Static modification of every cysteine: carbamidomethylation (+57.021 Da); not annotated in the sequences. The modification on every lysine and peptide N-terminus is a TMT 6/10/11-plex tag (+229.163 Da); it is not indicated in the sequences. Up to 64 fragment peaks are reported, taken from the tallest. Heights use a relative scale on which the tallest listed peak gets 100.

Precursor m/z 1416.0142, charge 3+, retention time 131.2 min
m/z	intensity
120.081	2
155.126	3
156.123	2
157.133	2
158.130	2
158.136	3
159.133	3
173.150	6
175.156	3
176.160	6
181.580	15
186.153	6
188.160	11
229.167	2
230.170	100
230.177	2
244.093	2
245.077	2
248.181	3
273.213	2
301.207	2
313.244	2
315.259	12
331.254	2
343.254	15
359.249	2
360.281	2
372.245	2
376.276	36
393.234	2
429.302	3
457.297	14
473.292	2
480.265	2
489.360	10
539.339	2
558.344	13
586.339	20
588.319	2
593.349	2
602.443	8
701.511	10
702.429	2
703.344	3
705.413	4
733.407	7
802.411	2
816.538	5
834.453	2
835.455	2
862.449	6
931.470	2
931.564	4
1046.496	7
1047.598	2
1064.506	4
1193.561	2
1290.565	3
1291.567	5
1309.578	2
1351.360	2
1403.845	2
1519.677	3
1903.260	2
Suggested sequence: LNEFESDEDIDELS(+79.97)ES(+79.97)KEDKDDDVLIK
Reliability: more likely than not, 65%
Next best: LNEFES(+79.97)DEDIDELSES(+79.97)KEDKDDDVLIK (less likely, 15%); LNEFES(+79.97)DEDIDELS(+79.97)ESKEDKDDDVLIK (less likely, 15%)
Species: Plasmodium falciparum; Observed mass: 4245.021 Da
Peak labels (first sequence):
- imm(F), 120.081
- tag ion, 230.170
- internal NE, 244.093
- internal DE, 245.077
- a1, 315.259
- b1, 343.254
- y1-NH3, 359.249
- y1, 376.276
- a2, 429.302
- b2, 457.297
- internal DK, 473.292
- y2, 489.360
- a3, 558.344
- b3, 586.339
- internal DKD, 588.319
- y3, 602.443
- y4, 701.511
- y8++, 702.429
- internal DKDD, 703.344
- a4, 705.413
- b4, 733.407
- y5, 816.538
- a5, 834.453
- a5 13C, 835.455
- b5, 862.449
- b6-H2O, 931.470
- y6, 931.564
- b7-H2O, 1046.496
- b7, 1064.506
- b8, 1193.561
- b9-H2O, 1290.565
- b9-H2O 13C, 1291.567
- y8, 1403.845

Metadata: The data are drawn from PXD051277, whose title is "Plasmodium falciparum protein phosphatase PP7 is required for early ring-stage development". Taxonomy: Plasmodium falciparum 3D7. Conditions of this sample: strain: 3D7 DiCre PP7-HA:loxP; material: schizonts (saponin-lysed parasite pellet); medium: RPMI 1640 with Albumax II in human erythrocytes; extract: SMOAC phosphopeptide enrichment, basic reversed-phase fractionation; tmt channels: vehicle (DMSO) vs rapamycin-induced PP7 disruption, 5 each; fraction: fraction 4. Peptides were produced with trypsin as the protease. Instrument and fragmentation method: Orbitrap Eclipse, HCD.